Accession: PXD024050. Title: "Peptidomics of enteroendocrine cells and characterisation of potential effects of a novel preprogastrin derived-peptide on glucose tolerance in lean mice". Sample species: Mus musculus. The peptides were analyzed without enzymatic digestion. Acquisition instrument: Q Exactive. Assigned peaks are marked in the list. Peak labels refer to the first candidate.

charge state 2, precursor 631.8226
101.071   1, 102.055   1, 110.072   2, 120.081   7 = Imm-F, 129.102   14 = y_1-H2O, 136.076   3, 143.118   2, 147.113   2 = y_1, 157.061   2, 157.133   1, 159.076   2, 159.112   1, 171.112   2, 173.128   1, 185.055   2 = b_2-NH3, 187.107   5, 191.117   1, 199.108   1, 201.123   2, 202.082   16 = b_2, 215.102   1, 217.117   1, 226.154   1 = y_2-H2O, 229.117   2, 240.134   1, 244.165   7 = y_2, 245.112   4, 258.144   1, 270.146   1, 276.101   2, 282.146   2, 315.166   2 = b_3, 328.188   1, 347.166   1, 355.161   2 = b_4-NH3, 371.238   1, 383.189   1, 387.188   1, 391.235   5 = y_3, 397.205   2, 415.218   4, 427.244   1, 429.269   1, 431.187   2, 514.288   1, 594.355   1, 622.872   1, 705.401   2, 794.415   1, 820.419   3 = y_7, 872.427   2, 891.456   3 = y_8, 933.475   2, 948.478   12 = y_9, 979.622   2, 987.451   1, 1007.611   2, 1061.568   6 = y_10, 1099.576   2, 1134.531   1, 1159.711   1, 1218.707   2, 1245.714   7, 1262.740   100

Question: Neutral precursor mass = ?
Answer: Applying (m/z − 1.00728) × 2 yields 1261.631 Da.

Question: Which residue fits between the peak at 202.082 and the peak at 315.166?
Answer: Observed difference: 113.084. Matching residue: leucine or isoleucine (L/I). Residue mass: 113.084.

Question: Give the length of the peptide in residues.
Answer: 12 residues in total.

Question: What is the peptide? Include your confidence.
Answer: SNLGADNSIFPK [0.99]

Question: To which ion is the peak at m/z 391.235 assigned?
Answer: Peak at m/z 391.235, assigned y_3: the last 3 residues (FPK), charge 1+.

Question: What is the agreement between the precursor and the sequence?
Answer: The calculated m/z equals 631.8224; accordingly, the error equals +0.3 ppm.